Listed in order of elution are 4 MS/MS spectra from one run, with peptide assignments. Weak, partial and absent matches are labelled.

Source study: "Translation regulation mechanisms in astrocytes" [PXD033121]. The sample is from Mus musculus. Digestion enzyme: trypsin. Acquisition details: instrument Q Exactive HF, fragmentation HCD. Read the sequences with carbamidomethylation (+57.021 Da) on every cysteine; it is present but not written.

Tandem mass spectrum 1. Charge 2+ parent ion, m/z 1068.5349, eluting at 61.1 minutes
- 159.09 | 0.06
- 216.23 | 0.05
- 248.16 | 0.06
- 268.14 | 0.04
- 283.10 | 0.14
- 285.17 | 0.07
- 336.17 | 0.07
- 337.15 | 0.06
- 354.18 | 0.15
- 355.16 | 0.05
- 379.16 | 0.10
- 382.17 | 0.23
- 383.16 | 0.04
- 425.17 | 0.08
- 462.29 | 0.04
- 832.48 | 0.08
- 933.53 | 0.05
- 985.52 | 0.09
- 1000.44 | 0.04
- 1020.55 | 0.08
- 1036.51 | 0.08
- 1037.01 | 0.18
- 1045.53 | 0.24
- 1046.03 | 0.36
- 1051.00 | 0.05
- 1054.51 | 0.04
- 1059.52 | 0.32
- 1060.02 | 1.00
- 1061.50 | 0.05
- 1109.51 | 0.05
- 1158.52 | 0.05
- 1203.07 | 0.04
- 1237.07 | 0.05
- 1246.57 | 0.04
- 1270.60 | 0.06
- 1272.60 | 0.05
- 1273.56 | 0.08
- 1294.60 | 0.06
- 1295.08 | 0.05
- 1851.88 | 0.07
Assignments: y11 = 1270.60, y17 = 1851.88, b2 +QR = 285.17, b2-NH3 = 268.14, precursor-H2O++ = 1059.52, precursor-NH3++ = 1060.02, Imm-W = 159.09
Possible sequences:
  QRPGQGLEWIGEINPNDGR	tentative

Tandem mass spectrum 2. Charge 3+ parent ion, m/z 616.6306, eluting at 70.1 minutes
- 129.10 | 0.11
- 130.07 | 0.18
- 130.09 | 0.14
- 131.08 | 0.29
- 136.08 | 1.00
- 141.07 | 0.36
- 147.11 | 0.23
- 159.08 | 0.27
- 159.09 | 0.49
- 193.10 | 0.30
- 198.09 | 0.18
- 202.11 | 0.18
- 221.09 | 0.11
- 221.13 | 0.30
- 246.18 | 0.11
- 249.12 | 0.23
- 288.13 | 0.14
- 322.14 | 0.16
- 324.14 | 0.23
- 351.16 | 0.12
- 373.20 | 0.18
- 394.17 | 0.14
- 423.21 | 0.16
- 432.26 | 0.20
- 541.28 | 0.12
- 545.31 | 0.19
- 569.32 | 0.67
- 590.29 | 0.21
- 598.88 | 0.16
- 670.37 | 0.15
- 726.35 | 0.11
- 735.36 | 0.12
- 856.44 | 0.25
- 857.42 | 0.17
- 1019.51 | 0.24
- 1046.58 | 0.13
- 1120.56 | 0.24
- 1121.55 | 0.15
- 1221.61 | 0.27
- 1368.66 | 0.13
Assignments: y1 +K = 147.11, y2 +V = 246.18, y3 +W = 432.26, y4 +H = 569.32, y8 = 1120.56, y9 +T = 1221.61, y10 +F = 1368.66, y11++ +T = 735.36, b2 +AS = 159.08, y1-H2O = 129.10, y1-NH3 = 130.09, y11-H2O++ = 726.35, b2-H2O = 141.07, b3-H2O = 198.09, a2 = 131.08, int. GY-CO = 193.10, int. GY = 221.09, int. TF-CO = 221.13, int. TF = 249.12, int. HW = 324.14, int. HWV = 423.21, Imm-Y = 136.08, Imm-W = 159.09
Possible sequences:
  ASGYTFTDHWIHWVK	good
Error: -4.9 ppm
Residues whose order the peaks leave open: A1-S2, G3-Y4, D8-I11

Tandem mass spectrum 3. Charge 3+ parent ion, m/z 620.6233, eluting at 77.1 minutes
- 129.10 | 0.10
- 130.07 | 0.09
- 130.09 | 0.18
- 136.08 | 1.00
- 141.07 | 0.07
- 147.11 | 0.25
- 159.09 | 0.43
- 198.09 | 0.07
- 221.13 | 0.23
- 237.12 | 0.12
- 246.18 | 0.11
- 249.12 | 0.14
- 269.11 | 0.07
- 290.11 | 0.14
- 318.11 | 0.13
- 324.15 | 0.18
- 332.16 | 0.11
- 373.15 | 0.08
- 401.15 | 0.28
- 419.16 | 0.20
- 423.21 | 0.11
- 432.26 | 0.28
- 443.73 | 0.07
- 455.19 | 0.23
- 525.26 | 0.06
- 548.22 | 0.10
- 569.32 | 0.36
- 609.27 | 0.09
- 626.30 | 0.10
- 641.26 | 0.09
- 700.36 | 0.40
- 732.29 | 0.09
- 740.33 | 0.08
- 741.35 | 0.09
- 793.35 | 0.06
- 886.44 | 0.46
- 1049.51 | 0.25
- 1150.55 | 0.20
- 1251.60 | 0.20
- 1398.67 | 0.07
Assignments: y1 +K = 147.11, y2 +V = 246.18, y3 +W = 432.26, y4 +H = 569.32, y5 +M = 700.36, y6 +W = 886.44, y6++ = 443.73, y7 +Y = 1049.51, y7++ = 525.26, y11++ = 741.35, y1-H2O = 129.10, y1-NH3 = 130.09, b2-H2O = 141.07, b3-H2O = 198.09, b6-H2O = 609.27, b8-H2O = 793.35, int. TF-CO = 221.13, int. TF = 249.12, int. MH = 269.11, int. HW = 324.15, int. FPS = 332.16, int. HWV = 423.21, int. WMH = 455.19, int. WMHW = 641.26, Imm-Y = 136.08, Imm-W = 159.09
Possible sequences:
  ASGYTFPSYWMHWVK	firm
Error: -1.1 ppm
Residues whose order the peaks leave open: A1-Y4, T5-S8

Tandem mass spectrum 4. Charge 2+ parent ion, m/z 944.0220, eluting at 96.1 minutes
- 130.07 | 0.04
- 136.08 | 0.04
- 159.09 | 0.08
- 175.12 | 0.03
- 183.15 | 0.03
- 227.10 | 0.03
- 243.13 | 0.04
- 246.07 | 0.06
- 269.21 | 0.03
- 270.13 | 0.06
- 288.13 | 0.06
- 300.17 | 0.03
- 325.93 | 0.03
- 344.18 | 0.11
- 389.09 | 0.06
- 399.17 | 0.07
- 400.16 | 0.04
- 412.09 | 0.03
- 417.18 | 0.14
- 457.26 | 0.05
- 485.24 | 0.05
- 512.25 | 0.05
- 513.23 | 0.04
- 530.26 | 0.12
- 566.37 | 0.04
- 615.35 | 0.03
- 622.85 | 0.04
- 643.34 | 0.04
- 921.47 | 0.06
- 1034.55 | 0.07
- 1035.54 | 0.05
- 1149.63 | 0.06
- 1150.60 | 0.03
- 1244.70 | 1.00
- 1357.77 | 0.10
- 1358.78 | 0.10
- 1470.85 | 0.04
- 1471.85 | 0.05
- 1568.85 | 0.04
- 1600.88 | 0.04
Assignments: y1 +R = 175.12, y7 = 921.47, y8 +I = 1034.55, y10 +PL = 1244.70, y10++ = 622.85, y11 +L = 1357.77, y12 +L = 1470.85, b2 +WT = 288.13, b3 +E = 417.18, b4 +L = 530.26, b5 +L = 643.34, b2-H2O = 270.13, b3-H2O = 399.17, b4-H2O = 512.25, a5 = 615.35, int. EL = 243.13, int. TEL = 344.18, int. TELL = 457.26, Imm-Y = 136.08, Imm-W = 159.09, y11 M+1 = 1358.78, y12 M+1 = 1471.85
Possible sequences:
  WTELLPLIQQYEVVR	firm
Error: -0.4 ppm
Residues whose order the peaks leave open: W1-T2, P6-L7, Q9-V14